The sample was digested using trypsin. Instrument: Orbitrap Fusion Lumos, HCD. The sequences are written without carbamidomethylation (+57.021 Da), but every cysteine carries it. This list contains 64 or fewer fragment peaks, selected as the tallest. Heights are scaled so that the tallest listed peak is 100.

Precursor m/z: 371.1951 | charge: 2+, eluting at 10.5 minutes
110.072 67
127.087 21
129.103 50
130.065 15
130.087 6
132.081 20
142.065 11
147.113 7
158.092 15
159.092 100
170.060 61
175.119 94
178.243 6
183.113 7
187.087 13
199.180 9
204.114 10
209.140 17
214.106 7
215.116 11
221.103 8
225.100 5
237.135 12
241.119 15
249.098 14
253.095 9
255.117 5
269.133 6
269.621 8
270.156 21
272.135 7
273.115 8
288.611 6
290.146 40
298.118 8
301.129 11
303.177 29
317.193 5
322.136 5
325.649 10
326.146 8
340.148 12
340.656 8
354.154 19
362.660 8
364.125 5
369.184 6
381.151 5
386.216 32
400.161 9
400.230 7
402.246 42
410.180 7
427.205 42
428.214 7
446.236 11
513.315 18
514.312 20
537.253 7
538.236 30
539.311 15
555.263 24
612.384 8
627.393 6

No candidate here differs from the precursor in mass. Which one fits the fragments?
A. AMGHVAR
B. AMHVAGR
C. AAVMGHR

B fits best. b and y ion matches: 3 for A, 6 for B and 1 for C.

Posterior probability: 0.90
Fragment assignments: {"y1": 175.119, "imm(H)": 110.072, "y4": 402.246, "y3": 303.177, "y5^2": 270.156, "y5": 539.311, "y1-NH3": 158.092, "b3": 340.148, "y2-NH3": 215.116, "b3-H2O": 322.136}